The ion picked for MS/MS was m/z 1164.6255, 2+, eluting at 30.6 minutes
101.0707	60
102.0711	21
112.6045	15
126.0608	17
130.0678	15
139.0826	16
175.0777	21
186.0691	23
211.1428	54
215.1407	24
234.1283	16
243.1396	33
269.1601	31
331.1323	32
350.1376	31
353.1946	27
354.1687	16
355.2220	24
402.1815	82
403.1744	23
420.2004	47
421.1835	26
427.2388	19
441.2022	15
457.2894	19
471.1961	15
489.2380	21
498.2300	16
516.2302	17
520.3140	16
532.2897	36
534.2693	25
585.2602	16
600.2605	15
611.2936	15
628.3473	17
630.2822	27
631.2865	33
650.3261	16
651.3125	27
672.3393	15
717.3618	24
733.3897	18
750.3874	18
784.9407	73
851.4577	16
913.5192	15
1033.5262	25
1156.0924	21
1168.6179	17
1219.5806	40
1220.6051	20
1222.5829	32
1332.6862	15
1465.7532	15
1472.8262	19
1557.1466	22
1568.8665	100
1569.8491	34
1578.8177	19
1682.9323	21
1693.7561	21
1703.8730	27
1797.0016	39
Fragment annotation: y6 = 650.33; y15 = 1568.87; y15^2 = 784.94; y16 = 1682.93; b4 = 420.20; y4-17 = 489.24; b3-18 = 331.13; b4-18 = 402.18; b4-17 = 403.17; b5-17 = 516.23; b6-18 = 628.35; a2 = 234.13; parent-17^2 = 1156.09; Q immonium = 101.07; y15+i = 1569.85
Candidates, best first:
- NFSAIINPPQSIILAVGSTETR, 0.60
- anything else, 0.40
Observed mass: 2327.236 Da

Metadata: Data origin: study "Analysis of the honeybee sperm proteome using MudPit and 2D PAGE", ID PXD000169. The sample originates from Apis mellifera. Experimental condition: material: sperm; time: adult male, 2-3 weeks after emergence; method: MudPIT, strong cation exchange then C18, Agilent QTOF. Enzymatic digestion was performed using trypsin.